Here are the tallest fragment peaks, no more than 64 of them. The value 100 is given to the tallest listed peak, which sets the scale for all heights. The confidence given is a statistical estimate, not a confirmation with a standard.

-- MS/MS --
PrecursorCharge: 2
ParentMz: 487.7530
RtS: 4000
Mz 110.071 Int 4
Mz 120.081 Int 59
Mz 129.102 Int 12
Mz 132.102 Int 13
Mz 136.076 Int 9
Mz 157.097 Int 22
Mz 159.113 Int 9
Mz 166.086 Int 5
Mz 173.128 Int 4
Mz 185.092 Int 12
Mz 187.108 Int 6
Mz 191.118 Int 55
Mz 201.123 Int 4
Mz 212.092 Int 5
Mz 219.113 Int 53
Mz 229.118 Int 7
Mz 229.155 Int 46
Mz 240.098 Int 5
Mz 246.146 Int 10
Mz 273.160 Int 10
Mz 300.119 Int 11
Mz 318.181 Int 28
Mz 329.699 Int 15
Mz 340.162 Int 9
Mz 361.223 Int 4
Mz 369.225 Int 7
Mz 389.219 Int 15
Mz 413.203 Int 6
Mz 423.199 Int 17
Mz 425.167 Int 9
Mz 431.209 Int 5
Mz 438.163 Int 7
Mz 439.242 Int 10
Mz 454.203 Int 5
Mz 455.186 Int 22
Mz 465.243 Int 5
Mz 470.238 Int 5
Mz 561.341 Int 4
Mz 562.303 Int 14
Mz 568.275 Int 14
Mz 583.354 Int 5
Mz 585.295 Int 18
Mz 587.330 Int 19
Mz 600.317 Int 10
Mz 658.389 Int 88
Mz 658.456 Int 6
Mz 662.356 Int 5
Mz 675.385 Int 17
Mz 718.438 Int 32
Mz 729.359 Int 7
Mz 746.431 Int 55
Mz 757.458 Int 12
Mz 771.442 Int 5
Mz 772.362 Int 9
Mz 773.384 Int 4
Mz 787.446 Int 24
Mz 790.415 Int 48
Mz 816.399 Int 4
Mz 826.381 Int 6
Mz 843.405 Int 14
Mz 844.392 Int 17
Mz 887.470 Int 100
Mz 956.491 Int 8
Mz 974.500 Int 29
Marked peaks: 132.10 is y1; 157.10 is a2; 185.09 is b2; 229.12 is y2-NH3; 246.15 is y2; 300.12 is b3; 413.20 is b4; 431.21 is internal KMGN; 562.30 is y5; 675.39 is y6; 729.36 is b7; 773.38 is y7-NH3; 790.42 is y7; 826.38 is b8-NH3; 843.41 is b8; 887.47 is y8; 974.50 is parent
First choice: SPDLKMGNL - near certain, 99%
Modified residues: none
Chemical formula: C41H71N11O14S
Share of listed intensity explained: 29%
Source protein: Nuclear receptor coactivator 2 (NCOA2, Q15596)
Residues the ladder does not order: K5-G7

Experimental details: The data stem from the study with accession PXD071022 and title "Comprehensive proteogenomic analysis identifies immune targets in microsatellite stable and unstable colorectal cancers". The origin of the sample is Homo sapiens. Conditions of this sample: material: primary tumor tissue (colon); clinical group: gastrointestinal stromal tumor; extract: HLA class I peptides (W6/32 immunoprecipitation). No protease step here; the peptides were measured undigested. Source instrument: Orbitrap Ascend.